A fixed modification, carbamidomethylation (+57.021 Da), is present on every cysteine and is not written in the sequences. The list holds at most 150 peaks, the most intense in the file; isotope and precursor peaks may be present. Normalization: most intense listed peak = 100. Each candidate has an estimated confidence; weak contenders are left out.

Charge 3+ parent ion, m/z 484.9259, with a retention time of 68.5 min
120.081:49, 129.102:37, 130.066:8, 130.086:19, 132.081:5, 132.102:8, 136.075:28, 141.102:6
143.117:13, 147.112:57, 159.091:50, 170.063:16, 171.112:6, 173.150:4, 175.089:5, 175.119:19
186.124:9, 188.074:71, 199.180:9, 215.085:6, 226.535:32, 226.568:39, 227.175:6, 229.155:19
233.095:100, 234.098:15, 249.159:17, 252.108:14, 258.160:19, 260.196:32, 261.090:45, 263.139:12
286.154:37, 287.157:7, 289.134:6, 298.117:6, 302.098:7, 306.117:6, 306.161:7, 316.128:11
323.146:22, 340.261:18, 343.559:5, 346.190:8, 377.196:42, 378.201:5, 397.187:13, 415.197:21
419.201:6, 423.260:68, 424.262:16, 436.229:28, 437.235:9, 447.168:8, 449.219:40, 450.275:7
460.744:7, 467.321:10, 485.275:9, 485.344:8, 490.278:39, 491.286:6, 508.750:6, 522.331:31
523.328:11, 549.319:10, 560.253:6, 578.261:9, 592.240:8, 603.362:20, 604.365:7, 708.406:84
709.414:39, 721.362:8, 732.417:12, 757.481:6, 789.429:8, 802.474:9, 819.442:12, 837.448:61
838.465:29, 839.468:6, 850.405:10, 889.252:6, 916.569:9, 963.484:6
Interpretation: NHALLN[Deamidated]GELLAMR
How sure: confident
PTMs: deamidation on N6
Molecular formula: C62H105N19O19S
Calculated mass: 1451.7555 Da
Matched intensity: 17%
Protein's organism: Fervidobacterium changbaicum
Precursor neutral mass: 1451.756 Da
Residues whose order the peaks leave open: N1-H2
Fragment matches:
m/z 175.119: y1
m/z 306.161: y2
m/z 377.196: y3
m/z 490.278: y4
m/z 603.362: y5
m/z 732.417: y6
m/z 789.429: y7
m/z 252.108: b2
m/z 323.146: b3
m/z 436.229: b4
m/z 549.319: b5
m/z 721.362: b7
m/z 850.405: b8
m/z 963.484: b9
m/z 289.134: y2-NH3
m/z 306.117: b3-NH3
m/z 419.201: b4-NH3
m/z 378.201: y3 13C
m/z 437.235: b4 13C
m/z 491.286: y4 13C
m/z 604.365: y5 13C

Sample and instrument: This sample is of Fervidobacterium changbaicum origin. Bead-beating protein extraction, short SDS-PAGE migration, single band excision, cysteine alkylation, trypsin digestion; Exploris 480 data-dependent acquisition, label-free spectral counting. Experimental condition: strain: CBS-1; genome: CP026721. Proteins were subjected to digestion with trypsin. Mass spectrometer used: Orbitrap Exploris 480.